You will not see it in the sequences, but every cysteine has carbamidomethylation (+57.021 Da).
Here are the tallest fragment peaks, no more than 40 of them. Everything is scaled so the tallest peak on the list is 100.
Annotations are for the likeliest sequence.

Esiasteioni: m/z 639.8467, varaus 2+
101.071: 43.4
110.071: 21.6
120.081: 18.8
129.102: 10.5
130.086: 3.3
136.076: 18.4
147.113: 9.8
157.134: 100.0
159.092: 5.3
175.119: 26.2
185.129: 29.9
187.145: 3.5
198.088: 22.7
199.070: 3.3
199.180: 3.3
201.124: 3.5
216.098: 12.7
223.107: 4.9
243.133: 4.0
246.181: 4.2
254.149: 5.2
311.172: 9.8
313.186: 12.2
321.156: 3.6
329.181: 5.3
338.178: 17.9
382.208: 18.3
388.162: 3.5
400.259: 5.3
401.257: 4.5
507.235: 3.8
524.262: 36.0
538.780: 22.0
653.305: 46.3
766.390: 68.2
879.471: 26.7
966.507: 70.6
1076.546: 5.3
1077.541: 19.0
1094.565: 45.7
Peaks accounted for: 101.071 immonium Q, 136.076 immonium Y, 157.134 a2, 159.092 immonium W, 175.119 y1, 185.129 b2, 198.088 int(QS-H2O), 201.124 int(SL), 216.098 int(QS), 243.133 int(LE), 311.172 int(IQS-H2O), 313.186 b3, 321.156 y2-NH3, 329.181 int(IQS), 338.178 y2, 382.208 b4-H2O, 507.235 y3-NH3, 524.262 y3, 538.780 y8-H2O²⁺, 653.305 y4, 766.390 y5, 879.471 y6, 966.507 y7, 1076.546 y8-H2O, 1077.541 y8-NH3, 1094.565 y8
Top candidate: AIQSLLEWYR, probability 99%
Mods: none
Formula: C60H91N15O16
Monoisotopic mass: 1277.6768 Da
Precursor mass error: +1.6 ppm
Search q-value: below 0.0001
Source protein: Microsomal triacylglycerol transfer protein (Mtp, Q9VIH3)
Position in protein: 261-270
Organism: Drosophila melanogaster
Observed mass: 1277.679 Da
Order not fixed by the main ion series: A1-I2

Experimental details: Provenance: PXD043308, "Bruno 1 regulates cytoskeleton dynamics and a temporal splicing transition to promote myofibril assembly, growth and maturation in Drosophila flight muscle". The sample comes from Drosophila melanogaster. Sample conditions: material: flight muscle. The peptides come from proteins digested with trypsin. Run on Q Exactive HF, fragmented with HCD.